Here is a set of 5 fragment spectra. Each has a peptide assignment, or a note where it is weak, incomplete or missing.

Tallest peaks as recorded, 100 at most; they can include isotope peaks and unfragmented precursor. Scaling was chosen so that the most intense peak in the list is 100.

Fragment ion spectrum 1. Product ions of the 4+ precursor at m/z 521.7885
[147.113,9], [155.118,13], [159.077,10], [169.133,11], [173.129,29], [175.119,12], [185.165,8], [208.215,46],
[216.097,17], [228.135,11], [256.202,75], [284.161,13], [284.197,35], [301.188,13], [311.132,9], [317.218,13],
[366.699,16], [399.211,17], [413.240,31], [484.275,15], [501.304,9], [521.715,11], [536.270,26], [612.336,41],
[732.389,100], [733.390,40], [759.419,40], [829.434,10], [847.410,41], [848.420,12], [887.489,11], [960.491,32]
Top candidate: (+57.02)-LLEAQIATGGIIDPVHSHR
Certainty: 0.75
Also possible: something else, probability 0.25
Annotated peaks: {"159.077": "TG internal", "175.119": "y1", "216.097": "TGG internal", "228.135": "GGI internal", "256.202": "a2", "284.197": "b2", "366.699": "y6^2", "399.211": "y3", "413.240": "b3", "484.275": "b4", "536.270": "y4", "612.336": "b5", "732.389": "y6", "733.390": "y6 iso1", "847.410": "y7", "848.420": "y7 iso1", "960.491": "y8"}

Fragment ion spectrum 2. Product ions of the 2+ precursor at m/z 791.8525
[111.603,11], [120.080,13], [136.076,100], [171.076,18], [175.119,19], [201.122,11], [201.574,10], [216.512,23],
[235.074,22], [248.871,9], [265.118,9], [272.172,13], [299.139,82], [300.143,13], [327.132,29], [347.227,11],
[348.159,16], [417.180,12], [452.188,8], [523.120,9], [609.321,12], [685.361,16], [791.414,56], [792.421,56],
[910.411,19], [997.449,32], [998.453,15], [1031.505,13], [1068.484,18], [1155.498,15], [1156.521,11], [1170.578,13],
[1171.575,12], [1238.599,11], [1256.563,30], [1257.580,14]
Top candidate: YYTSASGDEM(+31.99)VSLK
Certainty: 0.85
Also possible: something else, probability 0.15
Mods: dioxidation on M10; Cleavages seen: 7 of 13; Protein's organism: Homo sapiens; Order taken from the database: G7-E9, M10-V11, S12-K14
Annotated peaks: {"136.076": "immonium Y", "201.122": "SL internal", "265.118": "YT internal", "299.139": "a2", "300.143": "a2 iso1", "327.132": "b2", "347.227": "y3", "609.321": "y5", "910.411": "y8", "997.449": "y9", "998.453": "y9 iso1", "1068.484": "y10", "1155.498": "y11", "1256.563": "y12"}

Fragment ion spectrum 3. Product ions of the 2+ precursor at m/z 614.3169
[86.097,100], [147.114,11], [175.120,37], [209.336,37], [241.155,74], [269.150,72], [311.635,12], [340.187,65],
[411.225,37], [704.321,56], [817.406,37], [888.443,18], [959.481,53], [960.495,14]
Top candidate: (+26.02)-LEAAIAEAEER
Certainty: 0.90
Mods: an acetaldehyde adduct on the N-terminus; Cleavages seen: 5 of 10; Protein's organism: Homo sapiens; Order taken from the database: L1-E2, A6-E10
Annotated peaks: {"86.097": "immonium L/I", "175.120": "y1", "241.155": "a2", "269.150": "b2", "340.187": "b3", "411.225": "b4", "704.321": "y6", "817.406": "y7", "888.443": "y8", "959.481": "y9"}

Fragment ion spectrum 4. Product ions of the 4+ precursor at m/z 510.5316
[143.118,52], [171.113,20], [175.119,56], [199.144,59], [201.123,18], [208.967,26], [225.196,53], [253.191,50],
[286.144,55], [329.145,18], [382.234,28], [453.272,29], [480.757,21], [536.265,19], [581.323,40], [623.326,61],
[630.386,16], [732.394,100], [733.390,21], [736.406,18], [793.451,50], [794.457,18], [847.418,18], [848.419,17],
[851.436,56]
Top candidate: (+26.02)-LLEAQIATGGVIDPVHSHR
Certainty: 0.90
Mods: an acetaldehyde adduct on the N-terminus; Cleavages seen: 9 of 18; Order taken from the database: L1-L2, I6-V11, P14-V15, H16-H18
Annotated peaks: {"175.119": "y1", "225.196": "a2", "253.191": "b2", "329.145": "EAQ internal", "382.234": "b3", "453.272": "b4", "480.757": "y8^2", "536.265": "y4", "581.323": "b5", "732.394": "y6", "847.418": "y7", "848.419": "y7 iso1"}

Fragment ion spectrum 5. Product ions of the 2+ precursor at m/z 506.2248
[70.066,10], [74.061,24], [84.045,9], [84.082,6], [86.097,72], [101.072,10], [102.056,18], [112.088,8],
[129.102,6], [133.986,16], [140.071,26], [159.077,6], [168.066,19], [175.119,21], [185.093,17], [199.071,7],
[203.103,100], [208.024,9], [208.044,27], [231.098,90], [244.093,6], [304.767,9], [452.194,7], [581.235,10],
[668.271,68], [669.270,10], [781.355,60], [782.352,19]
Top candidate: TEISEM(+31.99)NR
Certainty: 0.85
Also possible: something else, probability 0.15
Mods: dioxidation on M6; Cleavages seen: 5 of 7; Protein's organism: Homo sapiens; Order taken from the database: T1-E2, M6-N7
Annotated peaks: {"74.061": "a1", "84.045": "immonium E-H2O", "86.097": "immonium L/I", "102.056": "immonium E", "112.088": "immonium R-NH3", "175.119": "y1", "203.103": "a2", "231.098": "b2", "452.194": "y3", "581.235": "y4", "668.271": "y5", "669.270": "y5 iso1", "781.355": "y6", "782.352": "y6 iso1"}

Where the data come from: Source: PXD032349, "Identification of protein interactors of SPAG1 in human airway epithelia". Taxon: Homo sapiens. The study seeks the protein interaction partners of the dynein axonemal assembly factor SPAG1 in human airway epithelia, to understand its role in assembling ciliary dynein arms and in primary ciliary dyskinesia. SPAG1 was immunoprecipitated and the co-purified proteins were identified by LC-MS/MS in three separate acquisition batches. The protease used was trypsin. The measurements used Q Exactive HF as the mass spectrometer and HCD for fragmentation.